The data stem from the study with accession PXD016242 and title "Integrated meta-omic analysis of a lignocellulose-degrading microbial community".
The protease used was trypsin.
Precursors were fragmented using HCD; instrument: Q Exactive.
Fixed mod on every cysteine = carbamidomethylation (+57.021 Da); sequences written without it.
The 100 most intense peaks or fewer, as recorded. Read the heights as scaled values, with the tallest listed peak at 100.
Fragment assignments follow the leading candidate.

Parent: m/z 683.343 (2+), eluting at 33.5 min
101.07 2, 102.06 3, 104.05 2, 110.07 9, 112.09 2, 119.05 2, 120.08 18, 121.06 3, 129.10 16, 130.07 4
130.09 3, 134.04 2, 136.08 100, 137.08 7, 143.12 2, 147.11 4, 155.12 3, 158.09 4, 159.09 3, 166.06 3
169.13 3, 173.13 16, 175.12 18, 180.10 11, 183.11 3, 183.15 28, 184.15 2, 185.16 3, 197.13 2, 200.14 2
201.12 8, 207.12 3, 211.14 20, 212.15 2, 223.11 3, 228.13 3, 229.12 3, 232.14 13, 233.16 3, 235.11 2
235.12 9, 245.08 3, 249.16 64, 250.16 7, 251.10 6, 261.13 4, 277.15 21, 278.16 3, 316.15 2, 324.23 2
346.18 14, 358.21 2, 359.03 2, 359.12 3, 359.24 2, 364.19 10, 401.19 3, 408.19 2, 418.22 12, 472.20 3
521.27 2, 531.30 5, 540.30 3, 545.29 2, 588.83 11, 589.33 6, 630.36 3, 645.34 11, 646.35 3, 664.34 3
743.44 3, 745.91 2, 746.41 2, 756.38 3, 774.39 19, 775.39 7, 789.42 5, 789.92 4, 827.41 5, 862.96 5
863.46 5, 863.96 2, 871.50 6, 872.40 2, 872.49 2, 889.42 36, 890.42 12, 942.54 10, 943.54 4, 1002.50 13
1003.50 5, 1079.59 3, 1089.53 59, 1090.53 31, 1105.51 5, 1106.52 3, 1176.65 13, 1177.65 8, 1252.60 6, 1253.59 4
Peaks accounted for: imm. E (102.06), imm. R-NH3 (112.09), imm. Y (136.08), imm. Y iso1 (137.08), y1-NH3 (158.09), imm. W (159.09), int SI-CO (173.13), y1 (175.12), int SI-H2O (183.11), int NL-CO (200.14), int SI (201.12), int YS-CO (223.11), int NL (228.13), int ID (229.12), y2 (232.14), int DE (245.08), a2 (249.16), a2 iso1 (250.16), int YS (251.10), b2 (277.15), b2 iso1 (278.16), int SID (316.15), b3-H2O (346.18), int DEN (359.12), b3 (364.19), y3-NH3 (401.19), y3 (418.22), int IDEN (472.20), y4 (531.30), y5 (645.34), y5 iso1 (646.35), y6-H2O (756.38), y6 (774.39), y6 iso1 (775.39), y7 (889.42), y7 iso1 (890.42), y8 (1002.50), y8 iso1 (1003.50), y9 (1089.53), y9 iso1 (1090.53), y10 (1252.60), y10 iso1 (1253.59)
Top hit: LYSIDENLWGR - 99%
Molecular formula: C62H92N16O19
Calculated mass: 1364.6725 Da
Source protein: Argininosuccinate synthase (argG, O27322)
Position in protein: 173-183
Precursor neutral mass: 1364.671 Da
Order not shown by the fragments: none